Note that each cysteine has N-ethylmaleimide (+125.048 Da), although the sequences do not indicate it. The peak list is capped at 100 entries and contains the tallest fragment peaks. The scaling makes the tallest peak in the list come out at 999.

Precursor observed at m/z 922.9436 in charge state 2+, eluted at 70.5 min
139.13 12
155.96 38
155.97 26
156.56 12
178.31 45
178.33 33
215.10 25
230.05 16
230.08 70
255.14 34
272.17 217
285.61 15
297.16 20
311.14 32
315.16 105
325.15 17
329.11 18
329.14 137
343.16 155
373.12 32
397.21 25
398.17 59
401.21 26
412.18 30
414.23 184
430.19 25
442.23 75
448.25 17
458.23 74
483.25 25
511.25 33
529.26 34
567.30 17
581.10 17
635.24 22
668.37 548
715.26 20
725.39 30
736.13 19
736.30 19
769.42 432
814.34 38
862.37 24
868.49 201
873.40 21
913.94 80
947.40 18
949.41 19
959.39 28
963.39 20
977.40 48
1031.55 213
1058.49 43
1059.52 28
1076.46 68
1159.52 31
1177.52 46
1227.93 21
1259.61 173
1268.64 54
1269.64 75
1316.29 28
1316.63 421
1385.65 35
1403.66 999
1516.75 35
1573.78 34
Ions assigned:
y2 272.17
y3 401.21
y4 458.23
y6 668.37
y7 769.42
y8 868.49
y9 1031.55
y10 1259.61
y11 1316.63
y12 1403.66
y13 1516.75
y14 1573.78
y16^2 873.40
b2 215.10
b4 329.14
b5 442.23
b6 529.26
b8 814.34
b9 977.40
b10 1076.46
b11 1177.52
y2-NH3 255.14
y12-H2O 1385.65
b4-H2O 311.14
b6-H2O 511.25
b9-H2O 959.39
b11-H2O 1159.52
a5 414.23
prec-H2O^2 913.94
int(DGG) 230.08
int(GGIS) 315.16
int(DGGI) 343.16
int(SGC) 373.12
int(PLGE) 397.21
Interpretation: VDGGISGCYVTPLGEPR 0.99
PTMs: only the fixed ones | Formula: C80H125N21O27S | Precursor mass error: -2.6 ppm | Intensity explained: 84% | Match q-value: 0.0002 | Residues the ladder does not order: P12-L13, P16-R17

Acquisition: Species listed for the study: Yarrowia lipolytica and Rhodotorula toruloides. Experimental condition: strain: IFO0880; material: cells; method: label-free data-dependent acquisition, Orbitrap Fusion Lumos. Digestion enzyme: trypsin. The peptide ions were fragmented by HCD.